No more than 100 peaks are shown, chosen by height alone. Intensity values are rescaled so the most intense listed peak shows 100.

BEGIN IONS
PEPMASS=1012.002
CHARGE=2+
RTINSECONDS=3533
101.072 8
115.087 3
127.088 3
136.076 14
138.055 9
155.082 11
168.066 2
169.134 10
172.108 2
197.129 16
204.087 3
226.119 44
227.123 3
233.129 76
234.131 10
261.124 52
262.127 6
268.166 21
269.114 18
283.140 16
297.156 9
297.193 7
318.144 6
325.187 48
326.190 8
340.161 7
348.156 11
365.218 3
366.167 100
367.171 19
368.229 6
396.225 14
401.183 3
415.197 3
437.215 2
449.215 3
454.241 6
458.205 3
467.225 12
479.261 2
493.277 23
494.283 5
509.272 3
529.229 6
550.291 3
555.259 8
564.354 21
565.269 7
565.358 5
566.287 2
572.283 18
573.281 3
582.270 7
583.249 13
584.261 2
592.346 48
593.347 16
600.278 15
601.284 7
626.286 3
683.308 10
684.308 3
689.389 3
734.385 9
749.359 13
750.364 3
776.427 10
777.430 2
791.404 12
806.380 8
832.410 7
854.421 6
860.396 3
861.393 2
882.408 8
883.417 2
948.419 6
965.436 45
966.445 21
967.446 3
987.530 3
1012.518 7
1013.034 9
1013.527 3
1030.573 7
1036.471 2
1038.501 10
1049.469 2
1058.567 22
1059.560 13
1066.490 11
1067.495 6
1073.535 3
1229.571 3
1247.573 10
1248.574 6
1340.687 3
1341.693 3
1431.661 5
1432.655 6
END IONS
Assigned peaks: 269.114 is y2 +YS, 366.167 is y3 +P, 529.229 is y4 +Y, 626.286 is y5 +P, 683.308 is y6 +G, 965.436 is y9 +PGQ, 1036.471 is y10 +A, 1247.573 is y13 +PGG, 1431.661 is y15 +PS, 197.129 is b2 +PV, 268.166 is b3 +A, 365.218 is b4 +P, 493.277 is b5 +Q, 592.346 is b6 +V, 689.389 is b7 +P, 776.427 is b8 +S, 987.530 is b11 +PGG, 1058.567 is b12 +A, 1340.687 is b15 +PGQ, 348.156 is y3-H2O, 948.419 is y9-NH3, 1229.571 is y13-H2O, 169.134 is a2, 564.354 is a6, 1030.573 is a12, 226.119 is internal GAP, 283.140 is internal PGQ, 297.156 is internal APQ, 318.144 is internal GPY, 325.187 is internal PQV, 340.161 is internal PGQG, 396.225 is internal VAPQ, 415.197 is internal GPYP, 437.215 is internal PGQGP, 467.225 is internal PSPGGA, 509.272 is internal PQVPS, 600.278 is internal PGQGPY, 101.072 is immonium Q, 136.076 is immonium Y, 227.123 is internal GAP iso1, 326.190 is internal PQV iso1, 367.171 is y3 iso1, 494.283 is b5 iso1, 565.358 is a6 iso1, 593.347 is b6 iso1, 601.284 is internal PGQGPY iso1, 684.308 is y6 iso1, 777.430 is b8 iso1, 966.445 is y9 iso1, 967.446 is y9 iso2, 1248.574 is y13 iso1, 1341.693 is b15 iso1, 1432.655 is y15 iso1
Suggested sequence: PVAPQVPSPGGAPGQGPYPYS (0.99)
Elemental formula: C93H135N23O28
Intensity explained: 64%
Bond coverage: 14 of 20
Measured neutral mass: 2021.989 Da
Order not shown by the fragments: P1-V2, P9-G11, P13-Q15, Y20-S21

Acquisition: organism=Homo sapiens. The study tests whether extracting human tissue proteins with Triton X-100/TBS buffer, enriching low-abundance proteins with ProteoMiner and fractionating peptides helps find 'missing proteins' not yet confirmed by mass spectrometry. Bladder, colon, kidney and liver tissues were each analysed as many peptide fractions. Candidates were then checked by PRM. Recorded for this sample: material: kidney tissue; method: LC-MS/MS, Q Exactive HF. For these spectra the fragmentation method was HCD.